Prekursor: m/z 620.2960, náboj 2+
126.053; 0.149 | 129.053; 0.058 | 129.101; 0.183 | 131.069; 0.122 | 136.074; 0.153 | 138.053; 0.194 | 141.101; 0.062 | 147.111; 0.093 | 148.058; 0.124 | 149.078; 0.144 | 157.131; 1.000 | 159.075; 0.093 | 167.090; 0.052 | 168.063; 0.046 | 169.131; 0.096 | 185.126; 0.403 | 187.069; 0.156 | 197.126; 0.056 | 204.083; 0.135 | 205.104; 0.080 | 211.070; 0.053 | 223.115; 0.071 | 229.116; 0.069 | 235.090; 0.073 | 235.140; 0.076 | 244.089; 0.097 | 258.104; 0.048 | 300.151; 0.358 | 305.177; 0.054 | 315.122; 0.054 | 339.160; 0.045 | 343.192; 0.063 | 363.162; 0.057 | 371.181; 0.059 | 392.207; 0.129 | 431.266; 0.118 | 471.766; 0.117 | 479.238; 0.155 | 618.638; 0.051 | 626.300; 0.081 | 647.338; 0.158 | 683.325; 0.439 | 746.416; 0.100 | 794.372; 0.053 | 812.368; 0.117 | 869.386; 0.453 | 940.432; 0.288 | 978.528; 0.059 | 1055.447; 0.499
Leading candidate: ALDAGEGFSSSAK (99%)
Calculated mass: 1238.5779 Da; Mass error: -0.4 ppm; Intensity explained: 60%; Bond coverage: 10 of 12; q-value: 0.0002; Order not shown by the fragments: A1-L2, S11-A12
Matched peaks: y1 +K 147.111, y3 +SA 305.177, y4 +S 392.207, y5 +S 479.238, y6 +F 626.300, y7 +G 683.325, y8 +E 812.368, y9 +G 869.386, y11 +DA 1055.447, b2 +AL 185.126, b3 +D 300.151, y1-H2O 129.101, a2 157.131, internal-SA 159.075, internal-DA 187.069, internal-LD 229.116, internal-DAG 244.089, internal-AGE 258.104

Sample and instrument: The specimen is from Arabidopsis thaliana. Proteolysis: trypsin. Instrument: Orbitrap Exploris 480 (fragmentation by HCD).